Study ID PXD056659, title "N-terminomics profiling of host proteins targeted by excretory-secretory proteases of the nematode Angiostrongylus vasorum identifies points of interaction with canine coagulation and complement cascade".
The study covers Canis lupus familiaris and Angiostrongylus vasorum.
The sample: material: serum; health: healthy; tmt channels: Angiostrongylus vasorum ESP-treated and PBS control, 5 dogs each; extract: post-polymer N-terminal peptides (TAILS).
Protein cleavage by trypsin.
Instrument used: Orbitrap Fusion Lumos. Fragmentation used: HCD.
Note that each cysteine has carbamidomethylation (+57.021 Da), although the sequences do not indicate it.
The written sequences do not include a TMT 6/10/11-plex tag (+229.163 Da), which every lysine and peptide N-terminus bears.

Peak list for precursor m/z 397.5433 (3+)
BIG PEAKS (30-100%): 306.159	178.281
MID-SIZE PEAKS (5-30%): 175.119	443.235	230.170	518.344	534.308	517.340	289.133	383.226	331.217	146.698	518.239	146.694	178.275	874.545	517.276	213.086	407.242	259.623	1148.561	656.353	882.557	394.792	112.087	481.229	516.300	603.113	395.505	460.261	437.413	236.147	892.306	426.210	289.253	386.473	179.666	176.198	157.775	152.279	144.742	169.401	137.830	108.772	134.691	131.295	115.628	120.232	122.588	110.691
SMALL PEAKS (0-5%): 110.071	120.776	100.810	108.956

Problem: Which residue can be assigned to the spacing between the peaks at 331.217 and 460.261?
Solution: Between the peaks lies a gap of 129.044, matching glutamate (E), for which the residue mass is 129.043.

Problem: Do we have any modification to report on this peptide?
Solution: No reportable modification.

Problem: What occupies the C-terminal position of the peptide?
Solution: Arginine (R)

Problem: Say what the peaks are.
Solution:
y1: 175.119
y2: 306.159
y4: 518.239
y4(2+): 259.623
b1: 331.217
b2: 460.261
b3: 517.276
b6(2+): 443.235
y2-NH3: 289.133
b4-NH3: 656.353
int GRPD: 426.210
immonium R-NH3: 112.087
cleaved tag: 230.170

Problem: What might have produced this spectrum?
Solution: TEGRPDMR
How sure: confident
Could also be: -

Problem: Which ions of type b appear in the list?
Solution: b1, b2, b3 and b6.

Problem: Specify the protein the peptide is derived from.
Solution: Apolipoprotein M (APOM, A0A8C0MAQ8, Canis lupus), residues 113 to 120; it is shared, with other genes numbering 1.